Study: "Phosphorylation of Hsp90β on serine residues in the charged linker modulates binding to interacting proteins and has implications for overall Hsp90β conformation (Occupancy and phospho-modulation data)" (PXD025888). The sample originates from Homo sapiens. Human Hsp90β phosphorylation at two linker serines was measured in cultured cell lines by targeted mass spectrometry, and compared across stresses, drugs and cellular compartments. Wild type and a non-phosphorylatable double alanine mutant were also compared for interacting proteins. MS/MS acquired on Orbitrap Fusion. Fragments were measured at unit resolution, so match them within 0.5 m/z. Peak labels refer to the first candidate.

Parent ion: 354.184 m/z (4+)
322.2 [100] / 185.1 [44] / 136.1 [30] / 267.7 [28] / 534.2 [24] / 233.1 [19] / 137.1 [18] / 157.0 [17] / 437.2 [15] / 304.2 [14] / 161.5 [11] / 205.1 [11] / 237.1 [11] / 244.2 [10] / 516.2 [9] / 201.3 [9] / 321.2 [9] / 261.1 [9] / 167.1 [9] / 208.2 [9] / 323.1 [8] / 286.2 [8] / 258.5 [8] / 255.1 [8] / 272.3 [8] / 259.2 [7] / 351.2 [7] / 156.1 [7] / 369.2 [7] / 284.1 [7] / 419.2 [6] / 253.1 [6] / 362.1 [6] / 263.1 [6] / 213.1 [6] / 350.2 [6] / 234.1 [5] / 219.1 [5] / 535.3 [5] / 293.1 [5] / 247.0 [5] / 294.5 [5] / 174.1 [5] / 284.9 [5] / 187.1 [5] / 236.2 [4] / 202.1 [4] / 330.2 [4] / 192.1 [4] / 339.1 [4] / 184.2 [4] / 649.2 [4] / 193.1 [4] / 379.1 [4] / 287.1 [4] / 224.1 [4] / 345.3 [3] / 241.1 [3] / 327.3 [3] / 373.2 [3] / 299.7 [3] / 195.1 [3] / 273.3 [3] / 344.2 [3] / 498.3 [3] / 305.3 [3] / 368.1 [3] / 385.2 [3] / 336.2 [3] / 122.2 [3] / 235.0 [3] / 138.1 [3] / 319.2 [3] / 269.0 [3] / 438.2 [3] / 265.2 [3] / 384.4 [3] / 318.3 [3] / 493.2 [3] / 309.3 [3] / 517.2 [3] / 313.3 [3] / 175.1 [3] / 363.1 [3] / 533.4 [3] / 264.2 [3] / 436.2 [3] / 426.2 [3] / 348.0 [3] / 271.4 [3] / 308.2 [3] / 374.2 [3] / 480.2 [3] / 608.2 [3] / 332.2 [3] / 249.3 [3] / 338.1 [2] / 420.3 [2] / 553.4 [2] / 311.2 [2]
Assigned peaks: imm. Y at 136.1 | y1-H2O at 167.1 | y1 at 185.1 | y6³⁺ at 261.1 | y4²⁺ or b4²⁺ at 267.7 | y2-H2O at 304.2 | y2 at 322.2 | y3 at 437.2 | y3+i at 438.2 | y4-H2O or b4-NH3 at 516.2 | b4 at 533.4 | y4 at 534.2 | y4+i at 535.3 | y5 at 649.2
Best candidate: K[+8.0142]K[+8.0142]PYTMDPDHR[+10.0083] (0.99)
Molecular formula: C42[13C]18H94N10[15N]8O18S; Monoisotopic mass: 1412.7081 Da; Backbone bonds with an ion: 7 of 10; Species: Homo sapiens; Neutral mass: 1412.707 Da